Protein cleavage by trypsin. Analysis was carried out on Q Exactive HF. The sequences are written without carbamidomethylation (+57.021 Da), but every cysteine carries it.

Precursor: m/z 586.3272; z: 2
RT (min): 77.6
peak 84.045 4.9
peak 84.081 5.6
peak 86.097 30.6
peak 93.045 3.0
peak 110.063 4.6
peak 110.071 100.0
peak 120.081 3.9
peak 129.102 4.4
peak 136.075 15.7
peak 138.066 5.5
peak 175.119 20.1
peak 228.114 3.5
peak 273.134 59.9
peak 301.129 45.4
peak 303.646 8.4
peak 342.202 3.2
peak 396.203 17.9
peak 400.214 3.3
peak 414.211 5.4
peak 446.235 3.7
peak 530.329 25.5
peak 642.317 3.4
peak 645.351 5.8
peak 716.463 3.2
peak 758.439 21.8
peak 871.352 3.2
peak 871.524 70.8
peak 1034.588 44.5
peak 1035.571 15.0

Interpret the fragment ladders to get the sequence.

With a charge of 2+, the precursor at m/z 586.3272 amounts to 1170.640 Da as a neutral molecule.

y series, reading in from the C-terminus, initial value water plus a proton (19.018):
y1 175.119: +156.101 = R
y ion 530.329: +355.210 = residues left unassigned
y ion 645.351: +115.022 = D
y ion 758.439: +113.088 = L/I
y ion 871.524: +113.085 = L/I
y ion 1034.588: +163.064 = Y
Whole peptide (MH+) minus the last y ion: 137.06 = H

b series read N-terminus first; origin at a proton (1.007):
b2 301.129: +300.122 = possibly H + Y, or N + W (order not shown)
b3 414.211: +113.082 = L/I
b5 642.317: +228.106 = possibly D + L/I, or E + V, or M + P (order not shown)

From these steps alone: HYLLD[355.210]R. L is written for L/I.

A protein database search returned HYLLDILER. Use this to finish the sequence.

355.210 Da is ILE, whose residues add up to 355.211.
Calculated mass 1170.640 Da; observed 1170.640 Da.

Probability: 0.99
Peak identities: 175.119 [y1] | 530.329 [y4] | 645.351 [y5] | 758.439 [y6] | 871.524 [y7] | 1034.588 [y8] | 301.129 [b2] | 414.211 [b3] | 642.317 [b5] | 396.203 [b3-H2O] | 273.134 [a2] | 342.202 [internal-LLD] | 84.045 [imm. E-H2O] | 86.097 [imm. L/I] | 110.071 [imm. H] | 136.075 [imm. Y]